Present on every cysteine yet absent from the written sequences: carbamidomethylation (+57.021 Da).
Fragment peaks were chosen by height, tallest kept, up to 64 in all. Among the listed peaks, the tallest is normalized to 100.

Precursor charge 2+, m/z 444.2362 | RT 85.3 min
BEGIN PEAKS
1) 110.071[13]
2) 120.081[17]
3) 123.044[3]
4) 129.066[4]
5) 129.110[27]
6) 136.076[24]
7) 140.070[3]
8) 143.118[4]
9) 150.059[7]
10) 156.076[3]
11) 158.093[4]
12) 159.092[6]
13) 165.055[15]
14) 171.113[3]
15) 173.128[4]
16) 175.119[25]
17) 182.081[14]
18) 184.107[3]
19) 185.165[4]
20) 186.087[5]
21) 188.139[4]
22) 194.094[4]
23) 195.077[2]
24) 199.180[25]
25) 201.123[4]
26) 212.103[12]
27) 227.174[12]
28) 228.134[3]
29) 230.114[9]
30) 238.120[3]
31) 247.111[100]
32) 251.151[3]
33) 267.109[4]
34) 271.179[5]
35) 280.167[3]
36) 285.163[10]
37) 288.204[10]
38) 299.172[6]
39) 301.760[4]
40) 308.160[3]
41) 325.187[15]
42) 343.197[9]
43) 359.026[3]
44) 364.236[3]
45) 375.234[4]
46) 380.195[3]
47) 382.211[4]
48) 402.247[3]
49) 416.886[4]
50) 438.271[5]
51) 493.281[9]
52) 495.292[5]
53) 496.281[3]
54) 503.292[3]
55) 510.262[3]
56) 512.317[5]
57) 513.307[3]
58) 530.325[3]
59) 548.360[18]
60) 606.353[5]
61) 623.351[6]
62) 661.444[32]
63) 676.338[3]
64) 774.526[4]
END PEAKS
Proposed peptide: QTIIGQPM, 0.99
Share of listed intensity explained: 32%
Cleavages seen: 5 of 7
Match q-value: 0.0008
Protein: Tripartite motif-containing protein 2 (TRIM2, Q9C040)
Protein positions: 337-344
Fragment matches:
y1+	150.059
b2-H2O+	212.103
b2+	230.114
y2+	247.111
int(IGQ)	299.172
b3-H2O+	325.187
b3+	343.197
b4-H2O+	438.271
b5-H2O+	495.292
b5-NH3+	496.281
b5+	513.307
b6-H2O+	623.351

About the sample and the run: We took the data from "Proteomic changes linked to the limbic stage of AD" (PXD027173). Sample source (organism): Homo sapiens. Recorded for this sample: material: brain tissue, entorhinal cortex; clinical group: Alzheimer's disease (Braak stage III-IV); extract: NAS-d3 chemical acetylation, unenriched peptides (global proteome and acetylome). Cleavage enzyme: trypsin. MS instrument: Q Exactive HF | fragmentation: HCD.